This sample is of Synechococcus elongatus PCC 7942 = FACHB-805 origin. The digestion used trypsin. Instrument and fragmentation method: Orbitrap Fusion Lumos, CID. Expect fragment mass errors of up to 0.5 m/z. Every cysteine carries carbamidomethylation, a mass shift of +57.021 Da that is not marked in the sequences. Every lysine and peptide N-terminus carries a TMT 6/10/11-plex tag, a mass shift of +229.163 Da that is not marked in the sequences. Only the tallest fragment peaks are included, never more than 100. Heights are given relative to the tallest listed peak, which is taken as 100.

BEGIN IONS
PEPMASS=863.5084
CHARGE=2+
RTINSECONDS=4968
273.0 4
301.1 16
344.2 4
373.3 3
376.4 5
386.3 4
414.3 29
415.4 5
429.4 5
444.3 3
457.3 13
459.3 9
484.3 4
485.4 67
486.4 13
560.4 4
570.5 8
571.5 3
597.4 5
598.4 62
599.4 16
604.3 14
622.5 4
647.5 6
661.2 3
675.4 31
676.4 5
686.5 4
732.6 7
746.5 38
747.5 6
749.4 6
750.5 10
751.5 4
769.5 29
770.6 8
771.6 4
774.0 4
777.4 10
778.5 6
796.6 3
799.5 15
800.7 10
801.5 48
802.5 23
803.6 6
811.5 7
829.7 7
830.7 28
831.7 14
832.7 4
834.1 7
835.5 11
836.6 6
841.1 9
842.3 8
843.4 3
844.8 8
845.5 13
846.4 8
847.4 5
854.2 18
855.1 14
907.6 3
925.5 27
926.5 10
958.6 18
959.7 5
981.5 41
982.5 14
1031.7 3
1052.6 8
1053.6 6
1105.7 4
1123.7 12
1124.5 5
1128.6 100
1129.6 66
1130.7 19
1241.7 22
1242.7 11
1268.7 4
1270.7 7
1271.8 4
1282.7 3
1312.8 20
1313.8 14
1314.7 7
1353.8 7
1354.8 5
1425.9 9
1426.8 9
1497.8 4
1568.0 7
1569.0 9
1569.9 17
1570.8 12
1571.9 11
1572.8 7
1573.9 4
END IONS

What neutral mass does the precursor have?
Take the m/z, subtract 1.00728, multiply what remains by 2, and you get 1725.002 Da.

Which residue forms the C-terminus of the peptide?
Arginine, i.e. R.

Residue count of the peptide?
14 residues in total.

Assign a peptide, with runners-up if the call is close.
AIALPTEPFLAPTR (very high, 99%)

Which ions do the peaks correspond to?
y3 = 373.3; y4 = 444.3; y7 = 801.5; y9 = 1031.7; y10 = 1128.6; y11 = 1241.7; y12 = 1312.8; y13 = 1425.9; b1 = 301.1; b2 = 414.3; b3 = 485.4; b4 = 598.4; b6 = 796.6; b7 = 925.5; b10 = 1282.7; b11 = 1353.8; b7-H2O = 907.6; a2 = 386.3; a3 = 457.3; a4 = 570.5; b2 13C = 415.4; b3 13C = 486.4; b4 13C = 599.4; y7 13C = 802.5; b7 13C = 926.5; y10 13C = 1129.6; y11 13C = 1242.7; y12 13C = 1313.8; b11 13C = 1354.8; y13 13C = 1426.8

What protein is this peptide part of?
YggT family protein (Synpcc7942_2017, Q31LM2), residues 43 to 56.

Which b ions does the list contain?
b1, b2, b3, b4, b6, b7, b10 and b11.

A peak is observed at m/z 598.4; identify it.
m/z 598.4 is labelled b4, which refers to the first 4 residues (AIAL), charge 1+.

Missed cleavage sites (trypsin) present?
No missed cleavages.